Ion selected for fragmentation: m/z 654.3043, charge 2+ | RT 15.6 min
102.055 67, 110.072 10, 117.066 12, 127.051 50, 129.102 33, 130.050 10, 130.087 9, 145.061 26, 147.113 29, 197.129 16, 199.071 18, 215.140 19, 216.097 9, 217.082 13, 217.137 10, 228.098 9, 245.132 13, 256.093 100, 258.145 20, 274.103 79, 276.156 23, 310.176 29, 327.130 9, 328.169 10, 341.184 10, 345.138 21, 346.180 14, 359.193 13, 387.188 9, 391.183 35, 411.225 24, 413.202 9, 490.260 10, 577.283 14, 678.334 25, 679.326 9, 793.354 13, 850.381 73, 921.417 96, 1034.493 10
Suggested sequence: GSEIAGDTSVDEK (99%)
Intensity explained: 78%
Bonds covered: 10 of 12
Neutral mass: 1306.594 Da
Fragment annotation: 102.055 is imm. E, 117.066 is a2, 127.051 is b2-H2O, 129.102 is y1-H2O, 130.087 is y1-NH3, 145.061 is b2, 147.113 is y1, 199.071 is internal-SE-H2O, 217.082 is internal-SE, 256.093 is b3-H2O, 258.145 is y2-H2O, 274.103 is b3, 276.156 is y2, 345.138 is internal-AGDT, 359.193 is a4, 387.188 is b4, 391.183 is y3, 577.283 is y5, 678.334 is y6, 793.354 is y7, 850.381 is y8, 921.417 is y9, 1034.493 is y10

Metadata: The protease used was trypsin. Peptides were fragmented with HCD.